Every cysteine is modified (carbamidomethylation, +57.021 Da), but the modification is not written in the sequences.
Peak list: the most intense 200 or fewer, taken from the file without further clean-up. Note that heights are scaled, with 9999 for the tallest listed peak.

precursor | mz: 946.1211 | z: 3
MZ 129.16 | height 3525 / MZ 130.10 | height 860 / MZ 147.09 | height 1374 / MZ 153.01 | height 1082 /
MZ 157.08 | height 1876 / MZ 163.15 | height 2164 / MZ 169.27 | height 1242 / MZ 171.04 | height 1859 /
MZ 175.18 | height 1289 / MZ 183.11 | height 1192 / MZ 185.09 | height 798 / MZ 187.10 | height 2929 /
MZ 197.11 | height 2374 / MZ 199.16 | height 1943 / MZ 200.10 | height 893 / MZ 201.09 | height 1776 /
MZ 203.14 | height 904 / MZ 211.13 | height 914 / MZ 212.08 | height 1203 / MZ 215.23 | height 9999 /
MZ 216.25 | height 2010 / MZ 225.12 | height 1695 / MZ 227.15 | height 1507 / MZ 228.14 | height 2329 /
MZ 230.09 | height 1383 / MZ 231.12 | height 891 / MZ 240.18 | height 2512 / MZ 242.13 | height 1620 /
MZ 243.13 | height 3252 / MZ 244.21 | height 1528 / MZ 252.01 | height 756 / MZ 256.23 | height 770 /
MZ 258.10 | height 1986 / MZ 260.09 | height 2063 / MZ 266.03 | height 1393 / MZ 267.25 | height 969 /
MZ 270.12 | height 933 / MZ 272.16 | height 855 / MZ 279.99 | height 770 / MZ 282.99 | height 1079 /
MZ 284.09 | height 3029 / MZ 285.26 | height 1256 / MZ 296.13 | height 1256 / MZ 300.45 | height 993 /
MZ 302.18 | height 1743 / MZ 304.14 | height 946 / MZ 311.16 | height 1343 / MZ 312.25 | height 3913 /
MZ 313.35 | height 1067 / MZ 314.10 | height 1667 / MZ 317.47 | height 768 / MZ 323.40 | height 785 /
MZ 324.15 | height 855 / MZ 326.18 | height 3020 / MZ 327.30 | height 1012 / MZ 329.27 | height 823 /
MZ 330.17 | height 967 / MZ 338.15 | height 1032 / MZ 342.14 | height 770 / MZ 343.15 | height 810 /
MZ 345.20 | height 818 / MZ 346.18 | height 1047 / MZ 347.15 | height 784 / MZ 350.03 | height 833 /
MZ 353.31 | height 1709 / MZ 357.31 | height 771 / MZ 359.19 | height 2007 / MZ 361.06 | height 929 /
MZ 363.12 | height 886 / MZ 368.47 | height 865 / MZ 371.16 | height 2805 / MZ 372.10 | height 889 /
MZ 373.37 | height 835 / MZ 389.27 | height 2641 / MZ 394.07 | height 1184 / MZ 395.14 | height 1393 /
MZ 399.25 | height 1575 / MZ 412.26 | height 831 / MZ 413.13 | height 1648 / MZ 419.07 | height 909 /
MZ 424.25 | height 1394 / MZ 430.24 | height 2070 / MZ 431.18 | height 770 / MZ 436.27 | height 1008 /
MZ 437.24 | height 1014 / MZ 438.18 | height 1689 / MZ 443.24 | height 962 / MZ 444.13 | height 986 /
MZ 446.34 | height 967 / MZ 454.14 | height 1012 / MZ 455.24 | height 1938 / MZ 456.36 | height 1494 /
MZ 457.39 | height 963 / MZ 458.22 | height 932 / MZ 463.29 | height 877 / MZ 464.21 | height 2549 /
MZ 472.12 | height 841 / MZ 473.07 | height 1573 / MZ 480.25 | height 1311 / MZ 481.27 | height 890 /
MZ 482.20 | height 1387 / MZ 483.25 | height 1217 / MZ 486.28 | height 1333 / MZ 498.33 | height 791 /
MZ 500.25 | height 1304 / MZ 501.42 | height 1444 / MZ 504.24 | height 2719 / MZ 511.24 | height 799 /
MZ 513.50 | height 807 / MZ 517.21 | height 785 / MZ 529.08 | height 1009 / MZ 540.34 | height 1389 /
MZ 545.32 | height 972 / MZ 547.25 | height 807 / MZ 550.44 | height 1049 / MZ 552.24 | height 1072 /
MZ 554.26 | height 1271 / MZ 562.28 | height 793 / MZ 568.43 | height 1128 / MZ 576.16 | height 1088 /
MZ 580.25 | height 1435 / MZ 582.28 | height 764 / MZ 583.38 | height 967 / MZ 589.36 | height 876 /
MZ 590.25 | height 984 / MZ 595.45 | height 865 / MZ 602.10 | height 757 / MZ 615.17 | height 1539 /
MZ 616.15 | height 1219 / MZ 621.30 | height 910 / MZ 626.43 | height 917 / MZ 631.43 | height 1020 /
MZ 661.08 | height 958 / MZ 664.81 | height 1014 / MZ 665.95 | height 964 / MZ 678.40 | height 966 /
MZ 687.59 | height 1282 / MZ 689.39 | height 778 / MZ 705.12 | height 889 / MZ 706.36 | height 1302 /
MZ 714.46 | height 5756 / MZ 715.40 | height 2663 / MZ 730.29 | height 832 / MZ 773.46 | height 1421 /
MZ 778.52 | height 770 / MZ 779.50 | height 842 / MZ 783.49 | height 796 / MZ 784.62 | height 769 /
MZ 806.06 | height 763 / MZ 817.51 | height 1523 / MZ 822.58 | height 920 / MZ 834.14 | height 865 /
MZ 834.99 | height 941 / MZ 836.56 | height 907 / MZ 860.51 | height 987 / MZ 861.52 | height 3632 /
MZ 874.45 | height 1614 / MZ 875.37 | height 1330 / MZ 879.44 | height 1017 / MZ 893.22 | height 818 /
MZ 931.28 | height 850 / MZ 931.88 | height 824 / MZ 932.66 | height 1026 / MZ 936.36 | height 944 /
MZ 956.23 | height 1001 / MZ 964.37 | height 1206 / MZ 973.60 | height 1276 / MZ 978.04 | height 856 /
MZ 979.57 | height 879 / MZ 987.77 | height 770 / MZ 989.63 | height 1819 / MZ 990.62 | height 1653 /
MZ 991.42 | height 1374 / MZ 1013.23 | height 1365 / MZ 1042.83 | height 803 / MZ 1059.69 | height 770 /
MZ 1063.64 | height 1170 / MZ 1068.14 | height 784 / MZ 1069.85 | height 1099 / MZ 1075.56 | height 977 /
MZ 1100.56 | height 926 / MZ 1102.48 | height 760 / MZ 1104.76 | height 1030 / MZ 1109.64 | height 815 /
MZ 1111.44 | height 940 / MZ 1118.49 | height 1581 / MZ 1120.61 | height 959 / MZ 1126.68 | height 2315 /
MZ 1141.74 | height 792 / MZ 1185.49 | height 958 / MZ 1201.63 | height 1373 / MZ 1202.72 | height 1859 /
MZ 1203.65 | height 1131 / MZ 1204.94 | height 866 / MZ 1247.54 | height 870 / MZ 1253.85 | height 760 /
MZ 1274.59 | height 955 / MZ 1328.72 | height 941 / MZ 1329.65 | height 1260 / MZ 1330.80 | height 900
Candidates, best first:
- ELSSTLAGVSDVSFDSDHQFPLDELK [strong, 90%]
Formula: C124H190N30O46; Monoisotopic mass: 2835.3450 Da; Matched intensity: 21%; Cleavages seen: 11 of 25; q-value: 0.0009
Peak annotations: 129.16 is y1-H2O+ | 147.09 is y1+ | 215.23 is a2+ | 225.12 is b2-H2O+ | 243.13 is b2+ | 302.18 is a3+ | 312.25 is b3-H2O+ | 330.17 is b3+ | 389.27 is y3+ | 399.25 is b4-H2O+ | 500.25 is b5-H2O+ | 504.24 is y4+ | 631.43 is b6+ or y16+++ | 714.46 is y6+ | 715.40 is y6+ isotope | 861.52 is y7+ | 989.63 is y8+ | 1068.14 is y19++ | 1109.64 is y9-NH3+ | 1126.68 is y9+ | 1141.74 is b12-H2O+ | 1328.72 is y11+

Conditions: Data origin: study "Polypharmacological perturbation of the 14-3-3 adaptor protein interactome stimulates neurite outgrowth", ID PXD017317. The sample was sourced from Rattus norvegicus. Conditions of this sample: material: cortical neuron lysate; time: 7 days in vitro; extract: GST-14-3-3 epsilon pull-down. For digestion, trypsin was used. For these measurements the instrument was Orbitrap Fusion. The fragment scans are low resolution (about ±0.5 m/z).